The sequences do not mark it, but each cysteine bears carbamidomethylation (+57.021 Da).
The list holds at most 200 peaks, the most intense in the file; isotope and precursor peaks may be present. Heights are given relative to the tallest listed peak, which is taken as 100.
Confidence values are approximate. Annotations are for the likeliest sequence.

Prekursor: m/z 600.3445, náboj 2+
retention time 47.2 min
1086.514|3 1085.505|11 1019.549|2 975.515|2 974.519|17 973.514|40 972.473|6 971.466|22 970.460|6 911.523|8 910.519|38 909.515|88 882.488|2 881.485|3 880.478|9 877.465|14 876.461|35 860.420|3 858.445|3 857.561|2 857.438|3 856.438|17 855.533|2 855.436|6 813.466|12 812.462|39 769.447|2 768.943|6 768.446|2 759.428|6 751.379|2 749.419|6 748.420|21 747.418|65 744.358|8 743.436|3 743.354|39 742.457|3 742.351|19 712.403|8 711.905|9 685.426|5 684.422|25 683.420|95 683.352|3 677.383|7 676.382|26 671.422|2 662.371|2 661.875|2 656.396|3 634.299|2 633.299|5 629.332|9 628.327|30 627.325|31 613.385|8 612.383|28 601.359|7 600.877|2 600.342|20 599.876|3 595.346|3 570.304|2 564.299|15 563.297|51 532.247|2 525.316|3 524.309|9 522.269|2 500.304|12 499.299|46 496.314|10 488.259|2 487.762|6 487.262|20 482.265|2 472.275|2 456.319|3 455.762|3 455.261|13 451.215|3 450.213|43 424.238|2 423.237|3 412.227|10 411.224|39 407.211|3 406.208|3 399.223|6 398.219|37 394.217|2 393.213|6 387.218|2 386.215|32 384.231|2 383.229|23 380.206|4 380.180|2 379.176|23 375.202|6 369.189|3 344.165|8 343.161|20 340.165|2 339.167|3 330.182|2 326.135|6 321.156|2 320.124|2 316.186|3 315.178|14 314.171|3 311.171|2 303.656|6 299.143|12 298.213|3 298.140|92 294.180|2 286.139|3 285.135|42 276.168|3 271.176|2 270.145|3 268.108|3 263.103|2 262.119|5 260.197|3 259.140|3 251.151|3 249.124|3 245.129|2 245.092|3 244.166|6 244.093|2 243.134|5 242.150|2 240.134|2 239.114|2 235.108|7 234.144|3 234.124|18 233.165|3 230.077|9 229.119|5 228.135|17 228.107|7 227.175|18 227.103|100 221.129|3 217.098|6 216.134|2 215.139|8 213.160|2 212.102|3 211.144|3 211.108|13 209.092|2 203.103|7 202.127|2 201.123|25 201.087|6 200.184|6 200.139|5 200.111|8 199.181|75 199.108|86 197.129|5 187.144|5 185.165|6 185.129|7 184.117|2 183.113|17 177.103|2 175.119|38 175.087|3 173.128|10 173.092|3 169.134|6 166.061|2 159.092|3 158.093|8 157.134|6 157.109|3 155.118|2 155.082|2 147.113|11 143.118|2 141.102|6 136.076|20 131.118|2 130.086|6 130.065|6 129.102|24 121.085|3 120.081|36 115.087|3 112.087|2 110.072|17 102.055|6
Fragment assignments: 175.12 y1 +R, 379.18 y3 +GM[Oxidation], 450.21 y4 +A, 563.30 y5 +L, 676.38 y6 +L, 747.42 y7 +A, 876.46 y8 +E, 973.51 y9 +P, 487.26 y9^2+, 227.18 b2 +LI, 524.31 b5 +PEA, 157.11 y1-H2O, 158.09 y1-NH3, 315.18 y3-CH4SO, 386.22 y4-CH4SO, 499.30 y5-CH4SO, 612.38 y6-CH4SO, 330.18 y6-NH3^2+, 683.42 y7-CH4SO, 812.46 y8-CH4SO, 909.52 y9-CH4SO, 455.26 y9-CH4SO^2+, 199.18 a2, 496.31 a5, 600.34 precursor^2+, 242.15 LAG internal, 298.14 PEA internal, 298.21 ALL internal, 314.17 EAL internal, 411.22 IPEA internal, 595.35 PEALLA internal, 102.06 imm. E, 112.09 imm. R-NH3, 200.18 a2 isotope, 299.14 PEA internal isotope, 380.18 y3 isotope, 387.22 y4-CH4SO isotope, 412.23 IPEA internal isotope, 451.22 y4 isotope, 455.76 y9-CH4SO^2+ isotope, 487.76 y9^2+ isotope, 488.26 y9^2+ 2nd isotope, 500.30 y5-CH4SO isotope, 525.32 b5 isotope, 564.30 y5 isotope, 613.39 y6-CH4SO isotope, 677.38 y6 isotope, 684.42 y7-CH4SO isotope, 685.43 y7-CH4SO 2nd isotope, 748.42 y7 isotope, 749.42 y7 2nd isotope, 813.47 y8-CH4SO isotope, 877.47 y8 isotope, 910.52 y9-CH4SO isotope, 911.52 y9-CH4SO 2nd isotope, 974.52 y9 isotope, 975.52 y9 2nd isotope
Candidate peptides:
#1 LIPEALLAGM[Oxidation]R, probability 0.99
Monoisotopic mass: 1198.6744 Da | Share of listed intensity explained: 52% | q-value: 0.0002 | From protein: BEN domain-containing protein 3 (BEND3, Q5T5X7) | Residues: 77-87 | Precursor neutral mass: 1198.674 Da | Stretches of unproven order: G9-M10

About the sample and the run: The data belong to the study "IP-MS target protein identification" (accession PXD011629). The sample: material: SDS-PAGE gel band of immunoprecipitate; treatment: immunoprecipitation with monoclonal antibody; extract: antibody pull-down, in-gel digest. Enzyme: trypsin. The data were collected using HCD fragmentation.